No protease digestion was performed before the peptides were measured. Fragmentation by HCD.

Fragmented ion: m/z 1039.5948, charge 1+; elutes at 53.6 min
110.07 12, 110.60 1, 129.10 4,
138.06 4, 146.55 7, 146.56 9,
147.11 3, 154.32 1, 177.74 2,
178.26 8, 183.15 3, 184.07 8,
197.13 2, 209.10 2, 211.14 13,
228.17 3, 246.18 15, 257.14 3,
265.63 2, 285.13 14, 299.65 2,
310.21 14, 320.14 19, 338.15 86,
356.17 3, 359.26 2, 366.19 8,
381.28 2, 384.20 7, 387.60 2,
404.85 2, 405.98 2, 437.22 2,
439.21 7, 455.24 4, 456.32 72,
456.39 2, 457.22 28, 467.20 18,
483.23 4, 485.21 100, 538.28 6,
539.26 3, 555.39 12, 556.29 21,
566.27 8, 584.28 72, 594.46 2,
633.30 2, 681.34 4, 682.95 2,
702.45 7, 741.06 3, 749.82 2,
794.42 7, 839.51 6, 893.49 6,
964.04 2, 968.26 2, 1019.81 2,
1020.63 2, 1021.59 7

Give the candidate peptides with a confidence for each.
EAHFVPLVK (99%)

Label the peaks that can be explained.
147.11 [y1]; 246.18 [y2]; 359.26 [y3]; 456.32 [y4]; 555.39 [y5]; 702.45 [y6]; 839.51 [y7]; 338.15 [b3]; 485.21 [b4]; 584.28 [b5]; 681.34 [b6]; 794.42 [b7]; 893.49 [b8]; 129.10 [y1-H2O]; 228.17 [y2-H2O]; 467.20 [b4-H2O]; 566.27 [b5-H2O]; 457.22 [a4]; 556.29 [a5]; 1021.59 [precursor-H2O]; 183.15 [int PL-CO]; 197.13 [int VP]; 209.10 [int AH]; 211.14 [int PL]; 257.14 [int HF-CO]; 285.13 [int HF]; 310.21 [int VPL]; 356.17 [int AHF]; 384.20 [int HFV]; 455.24 [int AHFV]; 110.07 [Imm-H]

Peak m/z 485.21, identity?
The identity of the m/z 485.21 peak is b4: the first 4 residues (EAHF), charge 1+.

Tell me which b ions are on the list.
b3, b4, b5, b6, b7 and b8.

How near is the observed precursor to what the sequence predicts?
The m/z should be 1039.5935 in theory, so the error is +1.3 ppm.

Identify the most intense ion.
The signal at m/z 485.21 corresponds to b4, namely the first 4 residues (EAHF), charge 1+.